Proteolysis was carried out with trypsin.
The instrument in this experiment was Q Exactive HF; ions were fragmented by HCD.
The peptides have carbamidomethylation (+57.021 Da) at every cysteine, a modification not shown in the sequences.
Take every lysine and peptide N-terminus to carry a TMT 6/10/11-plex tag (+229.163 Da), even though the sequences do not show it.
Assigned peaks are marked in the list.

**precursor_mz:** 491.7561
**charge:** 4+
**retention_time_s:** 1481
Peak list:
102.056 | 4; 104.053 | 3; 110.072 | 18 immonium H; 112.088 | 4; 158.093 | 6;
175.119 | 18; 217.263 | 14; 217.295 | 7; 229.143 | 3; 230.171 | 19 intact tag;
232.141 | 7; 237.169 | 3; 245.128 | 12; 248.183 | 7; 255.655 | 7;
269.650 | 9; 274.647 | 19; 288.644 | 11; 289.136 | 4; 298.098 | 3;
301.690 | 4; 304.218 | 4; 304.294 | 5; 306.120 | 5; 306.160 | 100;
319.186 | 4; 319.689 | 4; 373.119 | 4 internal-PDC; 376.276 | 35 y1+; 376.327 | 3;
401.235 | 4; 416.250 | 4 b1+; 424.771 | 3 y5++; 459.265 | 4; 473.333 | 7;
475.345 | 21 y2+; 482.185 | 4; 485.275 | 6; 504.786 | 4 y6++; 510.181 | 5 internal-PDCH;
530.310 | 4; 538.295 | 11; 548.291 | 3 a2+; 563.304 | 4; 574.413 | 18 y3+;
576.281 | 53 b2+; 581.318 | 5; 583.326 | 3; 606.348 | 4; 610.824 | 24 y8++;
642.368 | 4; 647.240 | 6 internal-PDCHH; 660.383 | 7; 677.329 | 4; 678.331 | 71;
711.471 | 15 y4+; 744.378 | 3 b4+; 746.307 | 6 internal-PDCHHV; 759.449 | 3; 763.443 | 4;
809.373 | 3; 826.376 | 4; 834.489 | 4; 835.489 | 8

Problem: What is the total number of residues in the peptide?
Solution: Peptide length = 12 residues.

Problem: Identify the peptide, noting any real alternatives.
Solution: WCPAPDCHHVVK
Confidence: near certain, 99%
Looks chimeric with: GGGHVAQIYAIR, charge 3, m/z 490.95; its peaks: y1+ 175.119, b3+ 401.235, b4+ 538.295, y6+ 763.443, y7+ 834.489